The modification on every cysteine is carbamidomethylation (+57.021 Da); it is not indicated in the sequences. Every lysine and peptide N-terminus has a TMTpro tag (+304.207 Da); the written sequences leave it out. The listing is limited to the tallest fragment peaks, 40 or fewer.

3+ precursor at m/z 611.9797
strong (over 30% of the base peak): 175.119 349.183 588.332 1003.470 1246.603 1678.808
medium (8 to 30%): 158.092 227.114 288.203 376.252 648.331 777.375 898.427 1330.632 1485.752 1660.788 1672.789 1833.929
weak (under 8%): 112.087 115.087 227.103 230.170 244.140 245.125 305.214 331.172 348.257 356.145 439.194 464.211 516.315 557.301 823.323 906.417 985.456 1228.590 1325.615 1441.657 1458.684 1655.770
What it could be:
1) APDSRPEEALDSSR - firm
Modifications: only the fixed ones; Formula: C69[13C]7H125N21[15N]2O29; Monoisotopic mass: 1832.9189 Da; Protein's organism: Homo sapiens; Observed mass: 1832.917 Da
Fragment assignments:
- 112.087: R-NH3 immonium
- 158.092: y1-NH3
- 175.119: y1
- 227.103: int. PE
- 244.140: y2-H2O
- 245.125: y2-NH3
- 305.214: tag ion
- 331.172: y3-H2O
- 348.257: a1
- 349.183: y3
- 356.145: int. PEE
- 376.252: b1
- 464.211: y4
- 588.332: b3
- 648.331: y6
- 777.375: y7
- 906.417: y8
- 985.456: y9-H2O
- 1003.470: y9
- 1228.590: y11-H2O
- 1246.603: y11
- 1441.657: y13-NH3
- 1458.684: y13
- 1485.752: b11
- 1833.929: precursor

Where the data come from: The analysed material came from Homo sapiens. Cleavage enzyme: trypsin. Mass spectrometer used: Q Exactive HF-X. Fragment peaks have been charge-reduced to 1+ wherever their charge could be determined.